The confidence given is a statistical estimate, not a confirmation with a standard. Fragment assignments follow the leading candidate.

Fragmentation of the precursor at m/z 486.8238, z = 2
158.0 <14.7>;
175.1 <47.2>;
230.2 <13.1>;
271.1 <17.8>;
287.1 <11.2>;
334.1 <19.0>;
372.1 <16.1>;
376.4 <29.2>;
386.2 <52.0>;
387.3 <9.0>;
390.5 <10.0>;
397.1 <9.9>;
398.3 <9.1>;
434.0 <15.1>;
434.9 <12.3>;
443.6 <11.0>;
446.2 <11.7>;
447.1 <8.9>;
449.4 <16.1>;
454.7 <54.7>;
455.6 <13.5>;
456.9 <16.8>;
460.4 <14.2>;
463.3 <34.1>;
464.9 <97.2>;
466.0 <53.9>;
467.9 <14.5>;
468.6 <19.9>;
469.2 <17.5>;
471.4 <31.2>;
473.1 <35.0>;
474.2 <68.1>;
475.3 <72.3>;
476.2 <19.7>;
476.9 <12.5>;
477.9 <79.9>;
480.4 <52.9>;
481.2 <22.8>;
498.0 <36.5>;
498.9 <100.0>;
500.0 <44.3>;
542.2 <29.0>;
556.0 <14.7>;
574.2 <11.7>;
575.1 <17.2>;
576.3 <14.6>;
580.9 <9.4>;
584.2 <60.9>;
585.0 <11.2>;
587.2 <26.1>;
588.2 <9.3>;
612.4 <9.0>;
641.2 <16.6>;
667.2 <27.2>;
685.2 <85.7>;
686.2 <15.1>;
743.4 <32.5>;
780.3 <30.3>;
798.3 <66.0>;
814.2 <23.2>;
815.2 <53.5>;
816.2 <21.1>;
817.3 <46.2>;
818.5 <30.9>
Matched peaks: 158.0: y1-NH3 | 175.1: y1 | 271.1: y2-NH3 | 287.1: b1 | 372.1: y3-NH3 | 386.2: b2 | 387.3: b2 isotope | 477.9: precursor-H2O²⁺ | 584.2: b4 | 585.0: b4 isotope | 587.2: y5 | 588.2: y5 isotope | 667.2: b5-H2O | 685.2: b5 | 798.3: b6
Candidate: [TMT6plex]-GVVVTLR [40%]; alternatively [TMT6plex]-GVISVIR [15%]
More than one sequence is compatible with the scan.

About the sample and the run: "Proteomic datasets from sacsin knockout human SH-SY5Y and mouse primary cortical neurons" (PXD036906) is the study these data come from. Species sampled: Mus musculus. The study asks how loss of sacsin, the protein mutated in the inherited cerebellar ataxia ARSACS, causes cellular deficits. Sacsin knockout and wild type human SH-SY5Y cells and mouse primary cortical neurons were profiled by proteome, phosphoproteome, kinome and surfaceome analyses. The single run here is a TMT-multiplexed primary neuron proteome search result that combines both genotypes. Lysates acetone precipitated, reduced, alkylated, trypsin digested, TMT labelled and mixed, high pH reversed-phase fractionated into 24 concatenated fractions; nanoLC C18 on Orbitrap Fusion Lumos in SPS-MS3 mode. Proteins were subjected to digestion with trypsin. The data were collected using CID fragmentation. MS2 resolution: low (0.5 m/z tolerance).